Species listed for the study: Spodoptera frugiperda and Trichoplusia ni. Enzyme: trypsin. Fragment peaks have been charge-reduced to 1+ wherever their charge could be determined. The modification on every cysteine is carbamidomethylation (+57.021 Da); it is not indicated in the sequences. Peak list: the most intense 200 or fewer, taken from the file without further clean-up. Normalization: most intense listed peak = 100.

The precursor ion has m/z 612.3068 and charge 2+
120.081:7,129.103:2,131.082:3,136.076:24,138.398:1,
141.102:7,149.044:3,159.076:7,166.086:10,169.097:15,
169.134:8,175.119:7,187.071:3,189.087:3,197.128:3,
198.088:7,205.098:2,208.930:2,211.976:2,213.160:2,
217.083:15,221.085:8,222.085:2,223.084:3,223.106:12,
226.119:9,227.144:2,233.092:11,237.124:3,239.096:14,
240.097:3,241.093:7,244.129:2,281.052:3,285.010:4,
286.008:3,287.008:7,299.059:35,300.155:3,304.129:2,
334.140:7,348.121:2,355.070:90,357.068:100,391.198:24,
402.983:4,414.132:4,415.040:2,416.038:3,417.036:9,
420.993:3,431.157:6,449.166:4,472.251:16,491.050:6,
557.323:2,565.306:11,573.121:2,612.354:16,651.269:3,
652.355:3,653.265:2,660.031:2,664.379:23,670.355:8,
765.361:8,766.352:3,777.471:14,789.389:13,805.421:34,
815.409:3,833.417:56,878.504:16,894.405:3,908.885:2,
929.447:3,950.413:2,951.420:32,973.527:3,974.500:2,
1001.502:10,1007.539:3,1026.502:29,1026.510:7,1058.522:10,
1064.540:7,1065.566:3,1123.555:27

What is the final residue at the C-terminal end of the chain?
Phenylalanine [F].

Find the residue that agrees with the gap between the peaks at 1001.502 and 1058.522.
Gap of 57.020 observed, consistent with residue mass 57.021 for glycine (G).

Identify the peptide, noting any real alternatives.
VRTDPTYPAGF
Conf.: 99%
Runners-up: none

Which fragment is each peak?
F immonium 120.081, Y immonium 136.076, y1 166.086, y2-H2O 205.098, y2 223.106, internal PAG 226.119, y4 391.198, b4 472.251, b6 670.355, a7 805.421, b7-H2O 815.409, b7 833.417, y9-H2O 950.413, b9 1001.502, b10 1058.522

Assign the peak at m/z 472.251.
What appears at m/z 472.251 is b4, namely the first 4 residues (VRTD), charge 1+.